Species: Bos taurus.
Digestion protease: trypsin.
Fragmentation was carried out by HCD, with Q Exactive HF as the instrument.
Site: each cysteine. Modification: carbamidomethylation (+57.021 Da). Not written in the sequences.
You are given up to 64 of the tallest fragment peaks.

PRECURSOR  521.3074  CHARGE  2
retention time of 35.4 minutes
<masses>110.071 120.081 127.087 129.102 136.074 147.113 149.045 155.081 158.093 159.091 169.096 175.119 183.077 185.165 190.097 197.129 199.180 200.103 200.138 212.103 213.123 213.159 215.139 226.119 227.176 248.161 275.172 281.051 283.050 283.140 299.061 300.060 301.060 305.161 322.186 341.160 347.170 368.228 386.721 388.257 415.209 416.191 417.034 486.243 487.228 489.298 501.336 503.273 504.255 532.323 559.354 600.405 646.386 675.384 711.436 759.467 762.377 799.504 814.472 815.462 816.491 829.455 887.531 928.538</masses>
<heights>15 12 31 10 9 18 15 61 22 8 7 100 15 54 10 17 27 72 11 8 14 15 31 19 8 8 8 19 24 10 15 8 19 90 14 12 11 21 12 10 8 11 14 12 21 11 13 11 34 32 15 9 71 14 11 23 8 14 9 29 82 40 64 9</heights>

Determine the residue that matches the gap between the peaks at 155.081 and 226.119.
Observed 71.038, residue mass 71.037, matched to alanine (A).

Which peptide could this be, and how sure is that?
GPAGLSSALLR
Confidence: 0.99

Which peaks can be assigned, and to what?
127.087 → a2
155.081 → b2
158.093 → y1-NH3
175.119 → y1
226.119 → b3
283.140 → b4
559.354 → y5
646.386 → y6
759.467 → y7
816.491 → y8
887.531 → y9